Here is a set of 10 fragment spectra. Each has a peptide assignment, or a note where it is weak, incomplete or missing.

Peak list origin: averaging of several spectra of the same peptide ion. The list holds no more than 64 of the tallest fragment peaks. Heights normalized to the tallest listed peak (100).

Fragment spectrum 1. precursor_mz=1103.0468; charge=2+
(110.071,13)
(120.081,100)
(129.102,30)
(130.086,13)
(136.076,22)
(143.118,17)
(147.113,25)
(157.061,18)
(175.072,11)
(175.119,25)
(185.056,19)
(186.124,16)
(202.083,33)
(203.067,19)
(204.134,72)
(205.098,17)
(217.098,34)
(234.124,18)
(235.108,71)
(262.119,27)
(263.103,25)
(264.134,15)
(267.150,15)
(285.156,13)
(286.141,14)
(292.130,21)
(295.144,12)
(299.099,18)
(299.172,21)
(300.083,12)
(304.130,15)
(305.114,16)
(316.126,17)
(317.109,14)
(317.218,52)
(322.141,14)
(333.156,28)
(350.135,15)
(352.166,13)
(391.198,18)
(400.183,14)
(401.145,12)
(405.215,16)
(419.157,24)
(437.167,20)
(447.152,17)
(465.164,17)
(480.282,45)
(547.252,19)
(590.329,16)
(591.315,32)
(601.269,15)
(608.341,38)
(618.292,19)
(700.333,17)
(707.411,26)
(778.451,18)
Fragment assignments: 147.113: y1 +K | 204.134: y2 +G | 317.218: y3 +L | 480.282: y4 +Y | 608.341: y5 +Q | 707.411: y6 +V | 778.451: y7 +A | 203.067: b2 +N[Deamidated]S | 317.109: b3 +N | 129.102: y1-H2O | 130.086: y1-NH3 | 186.124: y2-H2O | 591.315: y5-NH3 | 185.056: b2-H2O | 299.099: b3-H2O | 300.083: b3-NH3 | 447.152: b4-NH3 | 175.072: a2 | 202.083: int SN | 205.098: int FG | 234.124: int NF-CO | 235.108: int N[Deamidated]F-CO | 262.119: int NF | 263.103: int N[Deamidated]F | 264.134: int QY-CO | 267.150: int FF-CO | 286.141: int DGL | 292.130: int QY | 295.144: int FF | 299.172: int AVQ | 352.166: int FFG | 391.198: int VQY | 405.215: int QYL | 120.081: immonium F | 136.076: immonium Y
What it could be:
1. N[Deamidated]SNFFGLVDGLN[Deamidated]FAVQYLGK, probability 30%
2. NSN[Deamidated]FFGLVDGLN[Deamidated]FAVQYLGK, probability 30%
3. N[Deamidated]SN[Deamidated]FFGLVDGLNFAVQYLGK, probability 25%

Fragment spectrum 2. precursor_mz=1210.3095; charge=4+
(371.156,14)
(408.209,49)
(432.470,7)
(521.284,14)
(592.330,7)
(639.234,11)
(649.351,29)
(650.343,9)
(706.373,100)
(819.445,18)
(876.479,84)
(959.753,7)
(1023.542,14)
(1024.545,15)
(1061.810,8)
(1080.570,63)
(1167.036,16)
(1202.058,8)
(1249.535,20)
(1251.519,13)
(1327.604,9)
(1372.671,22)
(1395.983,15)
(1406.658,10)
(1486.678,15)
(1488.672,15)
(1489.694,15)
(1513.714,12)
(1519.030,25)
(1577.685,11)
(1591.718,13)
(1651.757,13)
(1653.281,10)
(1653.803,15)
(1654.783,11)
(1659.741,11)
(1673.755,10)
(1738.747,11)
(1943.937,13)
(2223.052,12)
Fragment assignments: 408.209: y4 | 521.284: y5 +I | 592.330: y6 +A | 649.351: y7 +G | 706.373: y8 +G | 819.445: y9 +I | 876.479: y10 +G | 1023.542: y11 +F | 1080.570: y12 +G | 1372.671: y14 +YE | 1653.281: y33^2+ | 639.234: b7-NH3 | 371.156: int PSGE | 650.343: y7 iso1 | 1024.545: y11 iso1 | 1653.803: y33^2+ iso1
What it could be:
1. NGNPSGEGFTSGVTNNGRDALRQN[Deamidated]GDGVGGSITYDYEGFGIGGAISSSK, probability 30%
2. N[Deamidated]GNPSGEGFTSGVTNNGRDALRQNGDGVGGSITYDYEGFGIGGAISSSK, probability 10%
3. NGNPSGEGFTSGVTNN[Deamidated]GRDALRQNGDGVGGSITYDYEGFGIGGAISSSK, probability 10%

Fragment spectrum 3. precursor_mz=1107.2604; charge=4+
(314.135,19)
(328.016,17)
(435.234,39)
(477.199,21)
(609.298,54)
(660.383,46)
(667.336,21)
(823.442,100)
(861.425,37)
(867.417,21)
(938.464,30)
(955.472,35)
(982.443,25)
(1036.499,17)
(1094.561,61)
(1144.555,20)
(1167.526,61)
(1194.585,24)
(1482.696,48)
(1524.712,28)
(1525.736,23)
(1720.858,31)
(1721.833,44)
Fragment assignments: 435.234: y3 +PYR | 660.383: y5 +PK | 823.442: y6 +Y | 938.464: y7 +D | 1094.561: y9 +GV | 1524.712: y13 | 1720.858: y15 +PV | 1036.499: y18^2+ +YTS | 1144.555: y20^2+ +SQ[Deamidated] | 1482.696: y26^2+ | 667.336: b6 | 867.417: b8 +AE | 982.443: b9 +D | 314.135: int PSE | 477.199: int PSEY | 1525.736: y13 iso1 | 1721.833: y15 iso1
What it could be:
1. NPQVDIAEDN[Deamidated]AFFPSEYSLSQ[Deamidated]YTSPVSDLDGVDYPKPYR, probability 80%
2. N[Deamidated]PQVDIAEDN[Deamidated]AFFPSEYSLSQYTSPVSDLDGVDYPKPYR, probability 10%

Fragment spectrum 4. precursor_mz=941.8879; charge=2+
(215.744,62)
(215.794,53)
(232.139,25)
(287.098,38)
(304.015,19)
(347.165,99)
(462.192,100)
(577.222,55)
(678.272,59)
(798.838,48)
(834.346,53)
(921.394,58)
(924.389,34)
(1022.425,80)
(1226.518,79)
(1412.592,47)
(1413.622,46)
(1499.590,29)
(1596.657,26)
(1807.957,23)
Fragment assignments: 347.165: y3 +GRD | 462.192: y4 +N[Deamidated] | 577.222: y5 +N[Deamidated] | 678.272: y6 +T | 834.346: y8 +GV | 921.394: y9 +S | 1022.425: y10 +T | 1226.518: y12 +GF | 1412.592: y14 +GE | 1499.590: y15 +S | 1596.657: y16 +P | 798.838: y16^2+ | 287.098: b3 +N[Deamidated]GN
What it could be:
1. N[Deamidated]GNPSGEGFTSGVTN[Deamidated]N[Deamidated]GRD, probability 85%
2. NGN[Deamidated]PSGEGFTSGVTN[Deamidated]N[Deamidated]GRD, probability 15%

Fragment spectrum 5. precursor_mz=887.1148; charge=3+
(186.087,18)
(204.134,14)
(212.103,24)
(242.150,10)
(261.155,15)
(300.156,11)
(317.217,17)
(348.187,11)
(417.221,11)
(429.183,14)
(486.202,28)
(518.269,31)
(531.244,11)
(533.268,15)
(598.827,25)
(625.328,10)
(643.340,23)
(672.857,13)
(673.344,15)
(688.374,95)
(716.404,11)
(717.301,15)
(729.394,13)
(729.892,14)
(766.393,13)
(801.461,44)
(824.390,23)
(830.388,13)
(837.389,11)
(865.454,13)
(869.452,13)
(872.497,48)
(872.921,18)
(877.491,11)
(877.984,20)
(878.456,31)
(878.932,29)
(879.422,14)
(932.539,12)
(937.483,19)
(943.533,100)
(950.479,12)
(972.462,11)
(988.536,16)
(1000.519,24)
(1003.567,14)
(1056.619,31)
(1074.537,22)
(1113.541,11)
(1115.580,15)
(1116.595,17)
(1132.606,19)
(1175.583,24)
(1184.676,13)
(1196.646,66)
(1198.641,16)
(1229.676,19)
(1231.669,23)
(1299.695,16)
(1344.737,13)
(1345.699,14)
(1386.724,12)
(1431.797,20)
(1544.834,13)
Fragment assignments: 261.155: y2 +NK | 1000.519: y9 | 1196.646: y11 +PV | 598.827: y11^2+ | 186.087: b2 +NA | 643.340: b6 | 625.328: b6-H2O
What it could be:
1. NADTKLPNGANYGFPVSTMHIVANK, probability 45%
2. NAN[Deamidated]TKLPNGANYGFPVSTMHIVANK, probability 15%

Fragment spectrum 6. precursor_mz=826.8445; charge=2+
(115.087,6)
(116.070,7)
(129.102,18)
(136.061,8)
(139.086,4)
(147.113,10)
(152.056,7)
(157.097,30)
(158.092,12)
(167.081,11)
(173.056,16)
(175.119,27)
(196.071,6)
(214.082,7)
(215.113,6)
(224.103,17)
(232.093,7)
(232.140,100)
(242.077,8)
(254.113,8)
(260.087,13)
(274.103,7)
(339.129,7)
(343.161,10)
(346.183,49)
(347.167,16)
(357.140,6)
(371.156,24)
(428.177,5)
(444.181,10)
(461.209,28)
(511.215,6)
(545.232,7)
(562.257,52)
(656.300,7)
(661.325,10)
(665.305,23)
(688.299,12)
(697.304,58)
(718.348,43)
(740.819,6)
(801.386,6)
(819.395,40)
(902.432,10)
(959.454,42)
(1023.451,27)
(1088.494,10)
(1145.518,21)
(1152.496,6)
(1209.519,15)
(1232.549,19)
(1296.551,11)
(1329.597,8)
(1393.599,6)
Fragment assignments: 175.119: y1 +R | 232.140: y2 +G | 347.167: y3 +N[Deamidated] | 461.209: y4 +N | 562.257: y5 +T | 661.325: y6 +V | 718.348: y7 +G | 819.395: y8 +T | 1023.451: y10 +GM[Oxidation] | 1152.496: y11 +E | 1209.519: y12 +G | 1296.551: y13 +S | 1393.599: y14 +P | 697.304: y14^2+ | 740.819: y15^2+ +S | 173.056: b2 +N[Deamidated]G | 260.087: b3 +S | 357.140: b4 +P | 158.092: y1-NH3 | 215.113: y2-NH3 | 545.232: y5-NH3 | 801.386: y8-H2O | 902.432: y9-CH4SO | 959.454: y10-CH4SO | 1088.494: y11-CH4SO | 1145.518: y12-CH4SO | 1232.549: y13-CH4SO | 1329.597: y14-CH4SO | 665.305: y14-CH4SO^2+ | 688.299: y14-H2O^2+ | 242.077: b3-H2O | 339.129: b4-H2O | 232.093: a3 | 129.102: int GV-CO | 157.097: int GV | 274.103: int SGE | 371.156: int PSGE | 428.177: int PSGEG
What it could be:
1. N[Deamidated]GSPSGEGM[Oxidation]TGVTNN[Deamidated]GR, probability 98%

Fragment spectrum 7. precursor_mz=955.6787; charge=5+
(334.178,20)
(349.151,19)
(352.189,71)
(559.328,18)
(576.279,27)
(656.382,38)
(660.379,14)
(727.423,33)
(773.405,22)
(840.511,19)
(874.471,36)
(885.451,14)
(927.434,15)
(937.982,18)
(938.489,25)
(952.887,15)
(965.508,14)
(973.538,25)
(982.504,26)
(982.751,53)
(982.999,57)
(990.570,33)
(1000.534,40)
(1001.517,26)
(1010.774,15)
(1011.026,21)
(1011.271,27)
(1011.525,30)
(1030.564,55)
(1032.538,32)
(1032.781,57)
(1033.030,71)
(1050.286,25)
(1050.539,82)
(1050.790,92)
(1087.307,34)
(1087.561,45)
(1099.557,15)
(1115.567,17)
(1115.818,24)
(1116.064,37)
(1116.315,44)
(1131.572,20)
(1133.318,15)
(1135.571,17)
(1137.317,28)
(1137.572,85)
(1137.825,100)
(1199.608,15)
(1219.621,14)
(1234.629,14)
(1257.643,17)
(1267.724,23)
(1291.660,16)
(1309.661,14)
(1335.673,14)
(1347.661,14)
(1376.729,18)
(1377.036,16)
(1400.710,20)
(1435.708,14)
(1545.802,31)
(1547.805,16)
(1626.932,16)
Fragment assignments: 559.328: y5 | 656.382: y6 +P | 727.423: y7 +A | 840.511: y8 +I | 1000.534: y9 +C[Carbamidomethyl] | 1131.572: y10 +M | 1335.673: y12 +GF | 1545.802: y14 +PL | 773.405: y14^2+ | 965.508: y18^2+ | 1099.557: y20^2+ +MH | 1234.629: y23^2+ +AQA | 1309.661: y36^3+
What it could be:
1. NLSN[Deamidated]FASLGSEC[Carbamidomethyl]TVDRELKALAQAMHQAGKPLGFMC[Carbamidomethyl]IAPAMLPK, probability 45%
2. N[Deamidated]LSNFASLGSEC[Carbamidomethyl]TVDRELKALAQAMHQAGKPLGFMC[Carbamidomethyl]IAPAMLPK, probability 40%

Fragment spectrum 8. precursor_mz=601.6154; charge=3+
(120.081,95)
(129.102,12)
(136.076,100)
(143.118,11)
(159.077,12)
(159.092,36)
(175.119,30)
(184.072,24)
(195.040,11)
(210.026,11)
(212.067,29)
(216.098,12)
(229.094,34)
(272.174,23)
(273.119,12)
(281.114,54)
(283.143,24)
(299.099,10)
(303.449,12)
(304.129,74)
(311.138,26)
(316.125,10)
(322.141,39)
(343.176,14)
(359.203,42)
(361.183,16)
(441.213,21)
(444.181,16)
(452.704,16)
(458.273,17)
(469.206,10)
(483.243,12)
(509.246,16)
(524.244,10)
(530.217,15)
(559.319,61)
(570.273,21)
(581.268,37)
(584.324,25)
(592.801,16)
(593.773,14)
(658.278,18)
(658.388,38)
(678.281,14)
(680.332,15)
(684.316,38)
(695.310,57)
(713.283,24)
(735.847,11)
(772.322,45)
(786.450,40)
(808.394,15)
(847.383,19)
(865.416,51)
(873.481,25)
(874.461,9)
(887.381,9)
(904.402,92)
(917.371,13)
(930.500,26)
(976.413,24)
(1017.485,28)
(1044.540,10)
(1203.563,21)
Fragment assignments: 175.119: y1 +R | 483.243: y4 +GNH | 570.273: y5 +S | 684.316: y6 +N | 847.383: y7 +Y | 904.402: y8 +G | 452.704: y8^2+ | 1017.485: y9 +L | 509.246: y9^2+ | 1203.563: y10 +W | 680.332: y12^2+ +GV | 229.094: b2 +NN | 316.125: b3 +S | 444.181: b4 +Q | 887.381: y8-NH3 | 593.773: y10-NH3^2+ | 735.847: y13-NH3^2+ | 212.067: b2-NH3 | 299.099: b3-NH3 | 273.119: int SQG | 343.176: int GVW | 136.076: immonium Y | 159.092: immonium W
What it could be:
1. NNSQGVWLGYNSGNHR, probability 99%

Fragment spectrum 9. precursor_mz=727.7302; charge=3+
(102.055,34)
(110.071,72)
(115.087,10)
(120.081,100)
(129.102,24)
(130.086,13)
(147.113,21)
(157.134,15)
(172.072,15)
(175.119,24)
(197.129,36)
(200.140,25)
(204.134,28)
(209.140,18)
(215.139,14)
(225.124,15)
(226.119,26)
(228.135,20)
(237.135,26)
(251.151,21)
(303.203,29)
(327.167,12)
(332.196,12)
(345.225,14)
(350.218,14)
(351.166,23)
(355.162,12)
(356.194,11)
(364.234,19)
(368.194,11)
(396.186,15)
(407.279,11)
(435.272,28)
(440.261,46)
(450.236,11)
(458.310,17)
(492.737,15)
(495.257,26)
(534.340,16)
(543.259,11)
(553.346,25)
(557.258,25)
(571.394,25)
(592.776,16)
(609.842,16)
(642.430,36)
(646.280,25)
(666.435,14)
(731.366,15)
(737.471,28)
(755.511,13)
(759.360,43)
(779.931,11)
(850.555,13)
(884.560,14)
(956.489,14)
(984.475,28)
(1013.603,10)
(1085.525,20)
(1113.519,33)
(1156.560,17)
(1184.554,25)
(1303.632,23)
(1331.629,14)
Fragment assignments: 175.119: y1 +R | 345.225: y3 +AV | 458.310: y4 +L | 571.394: y5 +I | 642.430: y6 +A | 755.511: y7 +L | 884.560: y8 +E | 1013.603: y9 +E | 228.135: b2 +NL | 356.194: b4 +GA | 200.140: a2 | 102.055: immonium E
What it could be:
1. NLGAIN[Deamidated]NLDELEELAILAVR, probability 50%
2. NLGAINN[Deamidated]LDELEELAILAVR, probability 40%

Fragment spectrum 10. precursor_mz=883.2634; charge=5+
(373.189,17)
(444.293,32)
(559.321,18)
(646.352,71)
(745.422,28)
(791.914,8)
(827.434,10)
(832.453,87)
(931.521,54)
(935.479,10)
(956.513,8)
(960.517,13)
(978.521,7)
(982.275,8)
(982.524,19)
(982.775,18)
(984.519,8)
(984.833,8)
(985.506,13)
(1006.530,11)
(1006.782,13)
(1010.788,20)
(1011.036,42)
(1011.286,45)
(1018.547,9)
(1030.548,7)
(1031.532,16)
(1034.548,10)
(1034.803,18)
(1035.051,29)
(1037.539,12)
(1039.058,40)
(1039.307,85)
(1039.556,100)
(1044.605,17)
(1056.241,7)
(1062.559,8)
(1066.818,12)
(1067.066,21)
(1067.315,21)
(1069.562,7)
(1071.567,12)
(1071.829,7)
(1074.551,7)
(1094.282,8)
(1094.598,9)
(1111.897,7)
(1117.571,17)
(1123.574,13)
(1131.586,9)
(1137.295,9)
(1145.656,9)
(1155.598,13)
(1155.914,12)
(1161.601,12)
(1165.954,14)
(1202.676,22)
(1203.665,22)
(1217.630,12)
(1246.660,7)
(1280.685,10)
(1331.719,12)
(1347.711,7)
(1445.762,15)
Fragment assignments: 444.293: y4 | 559.321: y5 +D | 646.352: y6 +S | 745.422: y7 +V | 832.453: y8 +S | 931.521: y9 +V | 1044.605: y10 +I | 1145.656: y11 +T | 1202.676: y12 +G | 1331.719: y13 +E | 1445.762: y14 +N | 791.914: y15^2+ +H | 827.434: y16^2+ +A | 935.479: y18^2+ +SE | 1034.548: y20^2+ +VV | 1018.547: y28^3+ | 1056.241: y29^3+ +I | 1165.954: y32^3+ +SEL | 1203.665: y33^3+ +I | 1246.660: y34^3+ +E | 373.189: b3 +MQL | 1123.574: b30^3+
What it could be:
1. MQLNSTEISELIKQRIAQFNVVSEAHNEGTIVSVSDGVIR, probability 99%

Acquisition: The specimen is from Escherichia coli. Ion dissociation was performed by HCD.